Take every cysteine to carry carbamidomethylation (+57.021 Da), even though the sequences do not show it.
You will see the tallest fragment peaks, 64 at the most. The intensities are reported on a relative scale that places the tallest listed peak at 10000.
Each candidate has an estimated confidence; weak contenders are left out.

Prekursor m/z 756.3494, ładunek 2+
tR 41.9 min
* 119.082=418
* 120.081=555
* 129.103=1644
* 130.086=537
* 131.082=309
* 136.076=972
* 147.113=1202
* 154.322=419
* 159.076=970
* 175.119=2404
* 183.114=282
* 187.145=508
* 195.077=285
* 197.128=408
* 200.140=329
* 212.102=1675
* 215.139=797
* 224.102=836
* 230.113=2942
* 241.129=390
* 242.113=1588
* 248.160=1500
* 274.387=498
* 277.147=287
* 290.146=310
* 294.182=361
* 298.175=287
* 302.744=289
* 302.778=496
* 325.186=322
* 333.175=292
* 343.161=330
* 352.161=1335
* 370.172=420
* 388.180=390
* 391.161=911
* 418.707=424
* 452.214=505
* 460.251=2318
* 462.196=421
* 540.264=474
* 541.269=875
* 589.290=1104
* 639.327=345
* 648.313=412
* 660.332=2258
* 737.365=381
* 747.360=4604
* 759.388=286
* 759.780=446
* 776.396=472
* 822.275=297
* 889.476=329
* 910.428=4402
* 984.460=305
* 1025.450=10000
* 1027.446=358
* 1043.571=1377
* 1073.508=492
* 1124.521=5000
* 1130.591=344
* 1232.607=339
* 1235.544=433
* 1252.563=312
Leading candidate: GTTQVDYSAEGIDR (almost certain)
Modifications: none; Monoisotopic mass: 1510.6900 Da; Mass error: -3.8 ppm; Intensity explained: 64%; Neutral mass: 1510.684 Da; Order not shown by the fragments: G1-T2, G11-I12
Peak assignments:
a2: 131.08
immonium Y: 136.08
b2: 159.08
y1: 175.12
int TQ-H2O: 212.10
int TQ: 230.11
b3-H2O: 242.11
y2: 290.15
int QVD: 343.16
b4-H2O: 370.17
b4: 388.18
y4: 460.25
y5: 589.29
y6: 660.33
y7: 747.36
y8: 910.43
y9: 1025.45
y10: 1124.52
y11-NH3: 1235.54
y11: 1252.56

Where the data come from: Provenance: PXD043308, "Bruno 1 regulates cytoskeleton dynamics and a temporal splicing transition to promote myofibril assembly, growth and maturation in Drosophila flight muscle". The sample was taken from Drosophila melanogaster. Conditions of this sample: material: flight muscle. Proteins were digested with trypsin. Setup: Q Exactive HF, HCD.